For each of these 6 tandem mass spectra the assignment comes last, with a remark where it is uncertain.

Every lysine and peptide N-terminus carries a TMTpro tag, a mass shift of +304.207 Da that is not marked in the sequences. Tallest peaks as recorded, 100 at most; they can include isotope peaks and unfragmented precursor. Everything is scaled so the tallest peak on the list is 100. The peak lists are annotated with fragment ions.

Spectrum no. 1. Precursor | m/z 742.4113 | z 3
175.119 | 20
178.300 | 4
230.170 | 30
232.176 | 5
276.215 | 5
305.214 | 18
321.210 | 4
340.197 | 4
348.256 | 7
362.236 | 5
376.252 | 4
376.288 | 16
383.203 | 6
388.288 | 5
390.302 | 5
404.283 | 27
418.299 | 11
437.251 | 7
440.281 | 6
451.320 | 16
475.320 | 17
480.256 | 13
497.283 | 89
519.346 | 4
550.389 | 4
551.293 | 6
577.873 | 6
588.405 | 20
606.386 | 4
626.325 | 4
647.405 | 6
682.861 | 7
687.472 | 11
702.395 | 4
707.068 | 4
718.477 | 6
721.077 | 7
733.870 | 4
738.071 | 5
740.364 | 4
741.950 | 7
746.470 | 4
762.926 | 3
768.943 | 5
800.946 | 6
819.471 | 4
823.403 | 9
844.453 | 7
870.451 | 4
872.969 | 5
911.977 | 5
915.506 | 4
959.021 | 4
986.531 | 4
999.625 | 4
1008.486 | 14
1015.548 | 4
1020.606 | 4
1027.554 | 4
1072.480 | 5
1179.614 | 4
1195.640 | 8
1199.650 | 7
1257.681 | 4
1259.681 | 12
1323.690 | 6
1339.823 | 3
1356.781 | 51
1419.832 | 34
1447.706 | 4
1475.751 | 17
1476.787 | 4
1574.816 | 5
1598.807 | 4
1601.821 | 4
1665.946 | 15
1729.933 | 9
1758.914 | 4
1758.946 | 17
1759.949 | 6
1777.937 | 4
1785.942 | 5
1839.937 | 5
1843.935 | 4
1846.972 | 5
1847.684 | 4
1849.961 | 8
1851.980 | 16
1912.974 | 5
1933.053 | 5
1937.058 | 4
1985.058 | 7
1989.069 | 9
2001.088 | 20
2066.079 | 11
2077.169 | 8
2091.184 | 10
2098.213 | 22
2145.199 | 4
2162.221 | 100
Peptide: not identified

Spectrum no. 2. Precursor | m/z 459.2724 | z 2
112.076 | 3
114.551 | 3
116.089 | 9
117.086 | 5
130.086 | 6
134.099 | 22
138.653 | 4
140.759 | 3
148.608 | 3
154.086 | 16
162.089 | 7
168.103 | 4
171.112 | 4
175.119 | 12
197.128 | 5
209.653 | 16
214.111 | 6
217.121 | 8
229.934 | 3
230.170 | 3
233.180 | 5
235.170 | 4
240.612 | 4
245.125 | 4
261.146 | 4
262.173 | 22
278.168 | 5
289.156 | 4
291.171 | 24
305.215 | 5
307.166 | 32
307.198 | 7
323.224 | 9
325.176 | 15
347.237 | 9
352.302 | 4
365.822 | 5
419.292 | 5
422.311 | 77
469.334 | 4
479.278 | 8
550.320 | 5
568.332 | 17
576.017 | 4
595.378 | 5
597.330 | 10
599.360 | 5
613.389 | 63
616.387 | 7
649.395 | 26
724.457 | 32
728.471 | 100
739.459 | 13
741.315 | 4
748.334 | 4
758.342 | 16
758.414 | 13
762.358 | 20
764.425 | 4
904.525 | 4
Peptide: not identified

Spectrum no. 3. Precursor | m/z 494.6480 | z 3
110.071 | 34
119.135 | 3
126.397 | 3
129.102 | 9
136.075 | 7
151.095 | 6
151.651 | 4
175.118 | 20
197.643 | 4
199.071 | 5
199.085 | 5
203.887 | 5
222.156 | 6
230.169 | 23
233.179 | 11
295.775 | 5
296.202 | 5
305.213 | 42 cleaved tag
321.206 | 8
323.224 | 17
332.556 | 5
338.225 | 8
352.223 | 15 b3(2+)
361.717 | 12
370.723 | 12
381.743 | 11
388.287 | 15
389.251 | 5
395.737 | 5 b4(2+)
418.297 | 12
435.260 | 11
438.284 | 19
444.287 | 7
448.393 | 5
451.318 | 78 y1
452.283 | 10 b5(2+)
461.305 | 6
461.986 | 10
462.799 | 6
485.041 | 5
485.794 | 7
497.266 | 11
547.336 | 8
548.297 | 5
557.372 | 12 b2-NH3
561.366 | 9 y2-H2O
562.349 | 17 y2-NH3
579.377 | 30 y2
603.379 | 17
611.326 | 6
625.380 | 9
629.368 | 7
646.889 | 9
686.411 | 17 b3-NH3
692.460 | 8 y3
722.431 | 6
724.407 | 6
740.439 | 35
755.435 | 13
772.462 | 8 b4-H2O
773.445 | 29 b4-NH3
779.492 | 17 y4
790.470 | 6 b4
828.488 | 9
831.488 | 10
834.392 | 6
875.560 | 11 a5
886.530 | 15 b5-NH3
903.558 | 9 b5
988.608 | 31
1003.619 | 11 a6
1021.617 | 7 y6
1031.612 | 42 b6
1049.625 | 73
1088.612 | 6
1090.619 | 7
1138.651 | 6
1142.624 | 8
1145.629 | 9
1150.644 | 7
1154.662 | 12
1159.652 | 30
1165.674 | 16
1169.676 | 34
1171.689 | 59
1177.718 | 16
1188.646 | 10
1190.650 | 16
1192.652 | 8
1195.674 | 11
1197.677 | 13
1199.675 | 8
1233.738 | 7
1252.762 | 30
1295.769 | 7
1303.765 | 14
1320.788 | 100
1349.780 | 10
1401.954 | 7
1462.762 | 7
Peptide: RLESIQK
Estimated probability: 75%
Other candidates: RIESLQK, 5%

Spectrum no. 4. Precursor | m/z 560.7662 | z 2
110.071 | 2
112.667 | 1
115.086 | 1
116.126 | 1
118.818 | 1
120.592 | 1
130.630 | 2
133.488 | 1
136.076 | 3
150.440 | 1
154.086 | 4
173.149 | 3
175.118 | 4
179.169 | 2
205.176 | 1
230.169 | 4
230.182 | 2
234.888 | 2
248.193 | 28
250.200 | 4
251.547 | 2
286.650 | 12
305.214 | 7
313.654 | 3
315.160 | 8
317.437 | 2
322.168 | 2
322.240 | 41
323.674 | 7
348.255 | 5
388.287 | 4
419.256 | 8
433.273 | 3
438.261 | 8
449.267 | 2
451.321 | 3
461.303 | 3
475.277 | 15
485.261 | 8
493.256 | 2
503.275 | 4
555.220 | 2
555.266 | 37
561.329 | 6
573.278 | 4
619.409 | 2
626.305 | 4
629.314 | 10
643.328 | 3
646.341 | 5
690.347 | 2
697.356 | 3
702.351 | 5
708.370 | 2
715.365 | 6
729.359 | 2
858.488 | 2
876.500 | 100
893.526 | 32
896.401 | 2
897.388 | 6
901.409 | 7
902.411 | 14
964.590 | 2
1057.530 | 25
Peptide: unknown

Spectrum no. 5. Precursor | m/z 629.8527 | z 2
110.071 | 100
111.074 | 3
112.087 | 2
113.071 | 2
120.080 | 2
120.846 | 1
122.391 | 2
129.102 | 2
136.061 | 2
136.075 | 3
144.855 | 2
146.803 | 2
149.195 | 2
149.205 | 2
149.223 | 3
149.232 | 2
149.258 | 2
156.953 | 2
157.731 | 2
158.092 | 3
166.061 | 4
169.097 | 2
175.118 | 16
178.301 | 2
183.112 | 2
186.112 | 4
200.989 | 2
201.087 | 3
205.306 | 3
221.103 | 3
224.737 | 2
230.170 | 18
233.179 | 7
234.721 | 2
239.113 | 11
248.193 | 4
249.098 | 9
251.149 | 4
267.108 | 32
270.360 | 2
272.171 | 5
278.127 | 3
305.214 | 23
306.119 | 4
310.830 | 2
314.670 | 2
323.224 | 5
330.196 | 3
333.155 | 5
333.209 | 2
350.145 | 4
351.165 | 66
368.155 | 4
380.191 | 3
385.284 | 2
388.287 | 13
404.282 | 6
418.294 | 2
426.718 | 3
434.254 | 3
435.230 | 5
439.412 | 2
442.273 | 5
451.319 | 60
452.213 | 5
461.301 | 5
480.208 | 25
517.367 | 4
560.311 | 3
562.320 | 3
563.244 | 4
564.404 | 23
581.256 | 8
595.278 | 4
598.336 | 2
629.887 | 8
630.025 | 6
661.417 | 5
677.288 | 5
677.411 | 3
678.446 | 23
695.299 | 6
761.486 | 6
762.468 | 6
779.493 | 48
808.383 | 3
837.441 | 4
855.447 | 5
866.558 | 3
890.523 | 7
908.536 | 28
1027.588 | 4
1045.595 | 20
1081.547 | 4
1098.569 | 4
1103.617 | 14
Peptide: unidentified

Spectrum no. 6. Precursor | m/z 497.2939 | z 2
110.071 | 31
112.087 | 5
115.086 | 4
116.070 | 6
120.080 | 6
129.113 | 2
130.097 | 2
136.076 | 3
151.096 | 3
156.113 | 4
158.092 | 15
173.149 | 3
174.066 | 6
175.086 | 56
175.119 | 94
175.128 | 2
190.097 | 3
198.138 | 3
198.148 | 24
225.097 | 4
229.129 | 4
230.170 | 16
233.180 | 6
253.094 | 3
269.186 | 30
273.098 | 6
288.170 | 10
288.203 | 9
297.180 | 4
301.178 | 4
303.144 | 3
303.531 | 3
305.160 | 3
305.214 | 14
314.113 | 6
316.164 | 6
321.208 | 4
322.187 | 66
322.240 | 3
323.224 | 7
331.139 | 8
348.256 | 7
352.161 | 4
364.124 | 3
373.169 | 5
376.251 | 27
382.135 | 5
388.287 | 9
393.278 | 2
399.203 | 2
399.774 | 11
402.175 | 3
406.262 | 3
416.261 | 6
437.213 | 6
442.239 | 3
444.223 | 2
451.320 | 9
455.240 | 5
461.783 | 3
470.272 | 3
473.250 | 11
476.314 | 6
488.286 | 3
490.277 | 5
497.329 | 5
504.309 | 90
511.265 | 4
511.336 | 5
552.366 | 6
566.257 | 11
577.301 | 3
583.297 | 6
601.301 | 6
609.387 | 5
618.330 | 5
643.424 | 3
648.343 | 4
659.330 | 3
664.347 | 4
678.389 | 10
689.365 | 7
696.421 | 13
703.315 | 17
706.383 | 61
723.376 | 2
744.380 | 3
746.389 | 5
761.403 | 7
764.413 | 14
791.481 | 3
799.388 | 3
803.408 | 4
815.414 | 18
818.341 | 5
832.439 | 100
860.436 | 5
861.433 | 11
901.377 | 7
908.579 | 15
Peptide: unknown

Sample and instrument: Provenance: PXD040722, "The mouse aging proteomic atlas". The biological source of the sample is Mus musculus. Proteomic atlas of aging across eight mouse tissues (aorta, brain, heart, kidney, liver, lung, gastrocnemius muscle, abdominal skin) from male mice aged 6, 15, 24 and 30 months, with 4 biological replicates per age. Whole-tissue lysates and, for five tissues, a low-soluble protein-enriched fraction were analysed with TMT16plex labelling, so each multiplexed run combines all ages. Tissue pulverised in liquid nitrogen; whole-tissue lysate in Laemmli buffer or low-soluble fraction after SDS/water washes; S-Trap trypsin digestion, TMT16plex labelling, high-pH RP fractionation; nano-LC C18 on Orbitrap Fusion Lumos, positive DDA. enzyme=trypsin. Acquisition instrument: Orbitrap Fusion Lumos.